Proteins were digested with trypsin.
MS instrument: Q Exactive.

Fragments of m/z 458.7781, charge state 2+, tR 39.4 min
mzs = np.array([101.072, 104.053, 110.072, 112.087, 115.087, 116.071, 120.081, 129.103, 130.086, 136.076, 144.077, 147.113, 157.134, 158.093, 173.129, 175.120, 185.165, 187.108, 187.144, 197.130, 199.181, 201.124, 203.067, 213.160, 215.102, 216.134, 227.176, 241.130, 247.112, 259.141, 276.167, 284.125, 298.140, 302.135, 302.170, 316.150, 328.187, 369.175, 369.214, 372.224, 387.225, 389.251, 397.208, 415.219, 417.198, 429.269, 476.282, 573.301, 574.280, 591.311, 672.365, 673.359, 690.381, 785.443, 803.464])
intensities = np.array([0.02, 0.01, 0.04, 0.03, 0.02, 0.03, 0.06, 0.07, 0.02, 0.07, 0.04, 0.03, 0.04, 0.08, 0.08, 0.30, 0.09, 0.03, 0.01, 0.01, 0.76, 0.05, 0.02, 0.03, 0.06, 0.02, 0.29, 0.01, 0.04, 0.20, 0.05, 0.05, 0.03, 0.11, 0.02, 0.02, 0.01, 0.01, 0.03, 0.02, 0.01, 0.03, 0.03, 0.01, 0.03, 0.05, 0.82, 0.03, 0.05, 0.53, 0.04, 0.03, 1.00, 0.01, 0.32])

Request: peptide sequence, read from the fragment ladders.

The 2+ precursor ion, m/z 458.7781, has neutral mass 915.542 Da.

Here is the y series, read from the C-terminus and starting from water plus a proton (19.018):
y1 175.120: +156.102 = R
y2 276.167: +101.047 = T
y3 389.251: +113.084 = L/I
y4 476.282: +87.031 = S
y5 591.311: +115.029 = D
y6 690.381: +99.070 = V
y7 803.464: +113.083 = L/I
Intact peptide (MH+) less the final y ion: 113.08 = L/I

It matches ILVDSITR, which is 915.539 Da by calculation. The steps do not tell L from I, so the letters chosen there are not shown by the ladders.

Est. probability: 99%
Matched peaks:
690.381 → y6
476.282 → y4
199.181 → a2
591.311 → y5
803.464 → y7
175.120 → y1
227.176 → b2
259.141 → y2-NH3
302.135 → int. VDS
185.165 → int. LV-CO
158.093 → y1-NH3
173.129 → int. SI-CO
215.102 → int. VD
284.125 → int. VDS-H2O
574.280 → y5-NH3
276.167 → y2
201.124 → int. SI
672.365 → y6-H2O
298.140 → int. DSI-H2O
112.087 → Imm-R-NH3
673.359 → y6-NH3
417.198 → int. DSIT
213.160 → int. LV
187.108 → int. VD-CO
573.301 → y5-H2O
389.251 → y3
203.067 → int. DS
316.150 → int. DSI
302.170 → int. SIT
372.224 → y3-NH3
415.219 → int. LVDS
328.187 → int. LVD